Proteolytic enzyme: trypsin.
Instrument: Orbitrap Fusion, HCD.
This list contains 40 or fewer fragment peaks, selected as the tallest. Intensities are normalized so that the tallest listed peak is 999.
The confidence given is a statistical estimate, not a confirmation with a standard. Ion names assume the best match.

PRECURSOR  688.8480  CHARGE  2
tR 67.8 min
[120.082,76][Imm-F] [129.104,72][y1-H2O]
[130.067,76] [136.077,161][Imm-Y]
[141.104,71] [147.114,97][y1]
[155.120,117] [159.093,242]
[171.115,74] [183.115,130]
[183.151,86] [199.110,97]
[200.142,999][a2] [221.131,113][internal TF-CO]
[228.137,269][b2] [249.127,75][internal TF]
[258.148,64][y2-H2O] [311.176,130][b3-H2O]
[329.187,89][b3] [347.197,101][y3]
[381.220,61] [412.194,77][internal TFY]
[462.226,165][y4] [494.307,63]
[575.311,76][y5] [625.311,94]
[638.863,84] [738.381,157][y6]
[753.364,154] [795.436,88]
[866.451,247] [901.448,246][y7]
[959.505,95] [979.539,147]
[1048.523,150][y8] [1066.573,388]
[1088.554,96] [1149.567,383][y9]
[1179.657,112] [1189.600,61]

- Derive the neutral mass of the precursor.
  Using (m/z − 1.00728) × 2, the mass is 1375.681 Da.

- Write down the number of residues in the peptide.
  Peptide length = 11 residues.

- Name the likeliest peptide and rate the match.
  1. NITFYYIDAEK (prob. 99%)

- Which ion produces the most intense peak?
  m/z 200.142 is assigned as a2, that is, the first 2 residues (NI), charge 1+, minus CO.

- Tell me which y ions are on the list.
  y1, y3, y4, y5, y6, y7, y8 and y9.

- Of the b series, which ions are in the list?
  b2 and b3.